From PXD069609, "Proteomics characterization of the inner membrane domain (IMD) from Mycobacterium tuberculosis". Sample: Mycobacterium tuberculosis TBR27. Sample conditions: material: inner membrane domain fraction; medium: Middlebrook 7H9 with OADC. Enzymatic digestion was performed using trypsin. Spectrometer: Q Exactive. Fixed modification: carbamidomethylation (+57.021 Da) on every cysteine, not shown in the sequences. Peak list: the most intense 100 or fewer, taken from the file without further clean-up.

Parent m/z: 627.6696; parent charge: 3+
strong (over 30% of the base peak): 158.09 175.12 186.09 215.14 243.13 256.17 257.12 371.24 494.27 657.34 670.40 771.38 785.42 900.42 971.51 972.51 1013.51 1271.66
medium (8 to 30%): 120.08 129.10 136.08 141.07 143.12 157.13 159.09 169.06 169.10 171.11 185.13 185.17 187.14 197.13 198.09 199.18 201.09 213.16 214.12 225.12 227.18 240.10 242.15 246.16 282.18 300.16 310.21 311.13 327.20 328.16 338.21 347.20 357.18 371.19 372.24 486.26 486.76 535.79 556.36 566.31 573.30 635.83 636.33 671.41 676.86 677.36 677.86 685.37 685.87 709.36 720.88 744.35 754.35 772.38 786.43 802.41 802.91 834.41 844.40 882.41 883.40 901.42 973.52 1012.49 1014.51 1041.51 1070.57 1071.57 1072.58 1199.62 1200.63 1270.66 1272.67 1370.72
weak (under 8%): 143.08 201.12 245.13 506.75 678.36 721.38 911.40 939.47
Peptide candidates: {"NAAALAVAEVWDNGKPVR": 0.99}
Elemental formula: C83H133N25O25
Monoisotopic mass: 1879.9904 Da
Explained intensity: 46%
Cleavages seen: 14 of 17
Protein match: Probable aldehyde dehydrogenase (Rv0458, P9WNY1)
Species: Mycobacterium tuberculosis
Neutral mass: 1879.987 Da
Order taken from the database: N1-A2, G14-K15, P16-V17
Assigned peaks: 175.12 (y1 +R); 371.24 (y3 +PV); 556.36 (y5 +GK); 670.40 (y6 +N); 785.42 (y7 +D); 971.51 (y8 +W); 486.26 (y8 2+); 1070.57 (y9 +V); 535.79 (y9 2+); 1199.62 (y10 +E); 1270.66 (y11 +A); 635.83 (y11 2+); 685.37 (y12 2+ +V); 720.88 (y13 2+ +A); 186.09 (b2 +NA); 257.12 (b3 +A); 328.16 (b4 +A); 676.86 (y12-NH3 2+); 169.06 (b2-NH3); 240.10 (b3-NH3); 311.13 (b4-NH3); 494.27 (b6-H2O); 158.09 (a2); 214.12 (internal-AAA); 242.15 (internal-AVA); 256.17 (internal-AAL); 300.16 (internal-VAE); 327.20 (internal-AAAL); 371.19 (internal-AVAE); 159.09 (immonium W); 372.24 (y3 M+1); 486.76 (y8 2+ M+1); 636.33 (y11 2+ M+1); 671.41 (y6 M+1); 685.87 (y12 2+ M+1); 721.38 (y13 2+ M+1); 786.43 (y7 M+1); 972.51 (y8 M+1); 973.52 (y8 M+2); 1071.57 (y9 M+1); 1072.58 (y9 M+2); 1200.63 (y10 M+1); 1271.66 (y11 M+1); 1272.67 (y11 M+2)